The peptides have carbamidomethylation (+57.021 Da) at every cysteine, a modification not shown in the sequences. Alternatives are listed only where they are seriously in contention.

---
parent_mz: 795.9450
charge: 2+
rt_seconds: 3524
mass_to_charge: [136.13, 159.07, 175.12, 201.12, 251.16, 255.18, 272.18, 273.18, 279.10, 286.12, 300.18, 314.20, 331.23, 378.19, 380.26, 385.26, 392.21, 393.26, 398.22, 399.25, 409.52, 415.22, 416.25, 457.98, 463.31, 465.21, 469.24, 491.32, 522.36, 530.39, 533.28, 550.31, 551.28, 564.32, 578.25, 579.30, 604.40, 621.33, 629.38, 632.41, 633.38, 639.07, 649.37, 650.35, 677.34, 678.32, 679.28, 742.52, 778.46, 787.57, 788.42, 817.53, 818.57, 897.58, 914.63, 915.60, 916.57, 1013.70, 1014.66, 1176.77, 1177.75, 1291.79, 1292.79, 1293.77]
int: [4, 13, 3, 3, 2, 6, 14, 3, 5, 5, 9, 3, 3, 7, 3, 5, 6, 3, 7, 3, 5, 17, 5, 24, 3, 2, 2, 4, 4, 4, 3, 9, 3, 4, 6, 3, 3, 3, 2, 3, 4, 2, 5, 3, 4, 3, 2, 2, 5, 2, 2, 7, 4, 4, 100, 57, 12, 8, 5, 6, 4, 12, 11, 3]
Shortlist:
* WLDYVPPVVHPLR - 95%
Modifications: none
Elemental formula: C78H115N19O17
Calculated monoisotopic mass: 1589.8718 Da
Mass error: +2.3 ppm
Matched intensity: 69%
Backbone bonds with an ion: 9 of 12
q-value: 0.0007
Source protein: Acetyl-CoA carboxylase, putative (Tb08.10K10.720, Q57YR7)
Taxon: Trypanosoma brucei
Order not shown by the fragments: W1-L2, P7-V8, P11-L12
Explained peaks:
  136.13 immonium Y
  175.12 y1
  272.18 a2
  300.18 b2
  385.26 y3
  415.22 b3
  416.25 b3 M+1
  457.98 y8^2+
  522.36 y4
  550.31 a4
  578.25 b4
  579.30 b4 M+1
  604.40 y5-NH3
  621.33 y5
  649.37 a5
  677.34 b5
  817.53 y7
  818.57 y7 M+1
  897.58 y8-NH3
  914.63 y8
  915.60 y8 M+1
  1013.70 y9
  1014.66 y9 M+1
  1176.77 y10
  1177.75 y10 M+1
  1291.79 y11
  1292.79 y11 M+1

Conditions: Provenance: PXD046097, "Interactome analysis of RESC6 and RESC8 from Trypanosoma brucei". The material is from Trypanosoma brucei. Experimental condition: strain: procyclic form 29-13; material: mitochondrial extract; extract: streptavidin pulldown of biotinylated proteins; genotype: parental (no TurboID). Protease: trypsin. Fragmentation was carried out by HCD, with Orbitrap Fusion Lumos as the instrument. Low-resolution MS/MS; allow 0.5 m/z on fragment masses.